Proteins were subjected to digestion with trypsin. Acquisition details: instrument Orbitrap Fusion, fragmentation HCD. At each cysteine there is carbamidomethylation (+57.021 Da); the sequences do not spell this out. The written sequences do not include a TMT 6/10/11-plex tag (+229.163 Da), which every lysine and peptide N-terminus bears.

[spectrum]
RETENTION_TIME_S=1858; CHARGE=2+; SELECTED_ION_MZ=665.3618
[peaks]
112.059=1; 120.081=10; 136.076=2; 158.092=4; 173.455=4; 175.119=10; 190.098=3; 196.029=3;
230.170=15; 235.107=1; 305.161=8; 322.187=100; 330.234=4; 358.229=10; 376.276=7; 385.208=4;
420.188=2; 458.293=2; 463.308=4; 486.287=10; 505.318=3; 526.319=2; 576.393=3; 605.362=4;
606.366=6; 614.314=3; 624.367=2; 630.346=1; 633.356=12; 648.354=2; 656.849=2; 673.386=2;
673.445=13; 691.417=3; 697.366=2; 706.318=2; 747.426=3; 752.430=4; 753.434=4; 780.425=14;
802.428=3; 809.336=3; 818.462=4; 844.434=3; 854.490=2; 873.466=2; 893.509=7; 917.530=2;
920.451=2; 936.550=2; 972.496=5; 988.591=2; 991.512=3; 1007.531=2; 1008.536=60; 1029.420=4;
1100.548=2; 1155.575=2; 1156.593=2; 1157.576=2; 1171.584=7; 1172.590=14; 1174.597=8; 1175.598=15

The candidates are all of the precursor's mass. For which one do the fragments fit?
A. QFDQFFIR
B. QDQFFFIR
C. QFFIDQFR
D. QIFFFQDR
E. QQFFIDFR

Selected: E, QQFFIDFR. Compare the matched b and y ions: 3 for A, 3 for B, 5 for C, 3 for D and 11 for E.

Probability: 99%
Identified fragments:
120.08  imm. F
158.09  y1-NH3
175.12  y1
230.17  tag ion
305.16  y2-NH3
322.19  y2
330.23  a1
358.23  b1
420.19  y3-NH3
458.29  a2
486.29  b2
605.36  a3
633.36  b3
656.85  p-NH3²⁺
697.37  y5
752.43  a4
780.43  b4
844.43  y6
893.51  b5
972.50  y7
991.51  b6-NH3
1008.54  b6